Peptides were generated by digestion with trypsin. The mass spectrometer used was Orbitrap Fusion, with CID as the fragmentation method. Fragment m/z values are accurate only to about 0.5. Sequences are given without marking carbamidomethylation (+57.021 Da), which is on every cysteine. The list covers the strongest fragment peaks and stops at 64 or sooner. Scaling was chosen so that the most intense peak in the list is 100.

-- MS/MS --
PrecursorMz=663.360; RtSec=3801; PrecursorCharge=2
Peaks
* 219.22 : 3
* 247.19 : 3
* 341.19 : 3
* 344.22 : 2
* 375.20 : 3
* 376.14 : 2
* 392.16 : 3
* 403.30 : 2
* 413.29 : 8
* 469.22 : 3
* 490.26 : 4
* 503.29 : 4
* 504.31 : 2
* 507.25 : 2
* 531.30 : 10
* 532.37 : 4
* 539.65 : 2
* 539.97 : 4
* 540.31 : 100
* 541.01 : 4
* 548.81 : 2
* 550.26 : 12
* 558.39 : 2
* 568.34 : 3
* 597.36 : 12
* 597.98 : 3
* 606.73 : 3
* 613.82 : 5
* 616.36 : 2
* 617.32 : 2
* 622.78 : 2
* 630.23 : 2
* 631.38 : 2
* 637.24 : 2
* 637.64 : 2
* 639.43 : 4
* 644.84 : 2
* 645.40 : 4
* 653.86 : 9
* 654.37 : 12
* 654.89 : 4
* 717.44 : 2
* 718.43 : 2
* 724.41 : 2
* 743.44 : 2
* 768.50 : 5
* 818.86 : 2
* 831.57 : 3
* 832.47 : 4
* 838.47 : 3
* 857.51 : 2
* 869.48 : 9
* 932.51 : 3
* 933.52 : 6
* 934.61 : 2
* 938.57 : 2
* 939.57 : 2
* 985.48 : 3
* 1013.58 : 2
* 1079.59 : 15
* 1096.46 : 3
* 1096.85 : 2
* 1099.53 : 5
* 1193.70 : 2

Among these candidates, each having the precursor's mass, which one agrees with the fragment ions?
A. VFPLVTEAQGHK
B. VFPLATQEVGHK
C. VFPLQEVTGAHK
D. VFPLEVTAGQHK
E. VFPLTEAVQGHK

Which one? E, VFPLTEAVQGHK.

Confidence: 0.99
Annotation: y3 at 341.19 | y4 at 469.22 | y5 at 568.34 | y6 at 639.43 | y7 at 768.50 | y8 at 869.48 | y10 at 1079.59 | y11++ at 613.82 | b2 at 247.19 | b3 at 344.22 | b5 at 558.39 | b8 at 857.51 | b9 at 985.48 | y5-H2O at 550.26 | y10-H2O++ at 531.30 | a2 at 219.22 | b5-H2O or y10++ at 540.31 | prec-H2O++ at 654.37